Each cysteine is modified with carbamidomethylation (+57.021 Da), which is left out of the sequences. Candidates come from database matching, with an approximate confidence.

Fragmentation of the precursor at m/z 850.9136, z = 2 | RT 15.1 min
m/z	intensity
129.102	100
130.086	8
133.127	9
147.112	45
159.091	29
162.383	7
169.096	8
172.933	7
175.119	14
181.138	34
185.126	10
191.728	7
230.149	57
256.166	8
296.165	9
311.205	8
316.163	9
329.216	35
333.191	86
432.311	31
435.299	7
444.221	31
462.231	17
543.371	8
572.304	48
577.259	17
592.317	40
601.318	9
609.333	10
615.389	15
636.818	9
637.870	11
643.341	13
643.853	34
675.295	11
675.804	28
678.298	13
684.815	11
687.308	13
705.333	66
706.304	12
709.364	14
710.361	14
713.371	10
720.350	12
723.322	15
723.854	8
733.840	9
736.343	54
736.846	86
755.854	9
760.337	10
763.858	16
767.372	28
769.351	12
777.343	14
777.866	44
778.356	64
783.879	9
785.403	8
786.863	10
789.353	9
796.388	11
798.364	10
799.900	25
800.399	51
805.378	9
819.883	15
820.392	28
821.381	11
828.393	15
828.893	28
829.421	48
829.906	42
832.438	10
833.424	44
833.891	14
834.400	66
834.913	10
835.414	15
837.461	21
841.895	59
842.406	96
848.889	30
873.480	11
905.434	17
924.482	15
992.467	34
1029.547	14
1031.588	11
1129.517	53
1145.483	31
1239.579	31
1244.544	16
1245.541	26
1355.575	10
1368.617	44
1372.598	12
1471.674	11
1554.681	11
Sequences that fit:
- TKVQDHSKAEDEWK | 99%
Modifications: none | Error: -2.3 ppm | From protein: Nuclear mitotic apparatus protein 1 (NUMA1, Q14980) | Measured neutral mass: 1699.813 Da
Fragment ions: 147.112 y1, 333.191 y2, 462.231 y3, 577.259 y4, 706.304 y5, 777.343 y6, 905.434 y7, 992.467 y8, 1129.517 y9, 1244.544 y10, 1372.598 y11, 1471.674 y12, 736.343 y12++, 800.399 y13++, 230.149 b2, 329.216 b3, 572.304 b5, 709.364 b6, 796.388 b7, 924.482 b8, 1239.579 b11, 1368.617 b12, 684.815 b12++, 777.866 b13++, 129.102 y1-H2O, 130.086 y1-NH3, 316.163 y2-NH3, 444.221 y3-H2O, 1355.575 y11-NH3, 678.298 y11-NH3++, 311.205 b3-H2O, 769.351 b13-NH3++, 841.895 parent-H2O++, 842.406 parent-NH3++, 159.091 immonium W, 736.846 y12++ iso1

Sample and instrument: Derived from Homo sapiens. Sample details: extract: whole proteome; method: triplex SILAC (light/medium/heavy), basic reversed-phase fractionation, Q Exactive; silac mix: light lenalidomide 1 uM, medium lenalidomide 10 uM, heavy DMSO; fraction: 06. Peptides were produced with trypsin as the protease. Dissociation method: HCD.